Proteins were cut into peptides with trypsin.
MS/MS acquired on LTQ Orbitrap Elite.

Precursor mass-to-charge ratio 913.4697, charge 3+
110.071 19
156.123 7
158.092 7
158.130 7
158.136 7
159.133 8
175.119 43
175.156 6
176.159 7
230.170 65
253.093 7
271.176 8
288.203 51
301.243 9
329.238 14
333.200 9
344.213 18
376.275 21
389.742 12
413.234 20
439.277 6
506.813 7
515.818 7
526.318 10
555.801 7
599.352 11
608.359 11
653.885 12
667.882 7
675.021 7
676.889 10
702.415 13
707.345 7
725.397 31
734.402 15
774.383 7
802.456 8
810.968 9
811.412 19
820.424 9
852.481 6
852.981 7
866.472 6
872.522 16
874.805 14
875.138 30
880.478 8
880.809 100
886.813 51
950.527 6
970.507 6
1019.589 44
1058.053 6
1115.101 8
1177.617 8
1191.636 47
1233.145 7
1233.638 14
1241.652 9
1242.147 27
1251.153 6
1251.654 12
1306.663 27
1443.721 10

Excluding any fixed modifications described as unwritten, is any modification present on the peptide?
Yes (a TMT 6/10/11-plex tag on the N-terminus, phosphorylation on S2 and a TMT 6/10/11-plex tag on K4).

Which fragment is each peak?
| m/z | ion |
|---|---|
| 880.809 | precursor-H3PO4^3 |
| 230.170 | cleaved tag |
| 288.203 | y2 |
| 1191.636 | y11 |
| 1019.589 | y9 |
| 175.119 | y1 |
| 725.397 | b9-H3PO4^2 |
| 1306.663 | y12 |
| 413.234 | b2-H3PO4 |
| 110.071 | imm. H |
| 344.213 | b1 |
| 872.522 | y8 |
| 702.415 | y6 |
| 599.352 | b7-H3PO4^2 |
| 526.318 | b3-H3PO4 |
| 1443.721 | y13 |
| 271.176 | y2-NH3 |
| 158.092 | y1-NH3 |
| 506.813 | b5-H3PO4^2 |
| 667.882 | b8-H3PO4^2 |
| 555.801 | b5^2 |
| 774.383 | b9^2 |
| 253.093 | int. HD |
| 1058.053 | y17^2 |

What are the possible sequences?
[+229.1629]-NS[+79.9663]LK[+229.1629]EANHDGDFGITLAELR
Probability correct: 0.99

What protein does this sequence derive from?
Plasma membrane calcium-transporting ATPase 1 (Atp2b1, P11505), residues 16 to 35.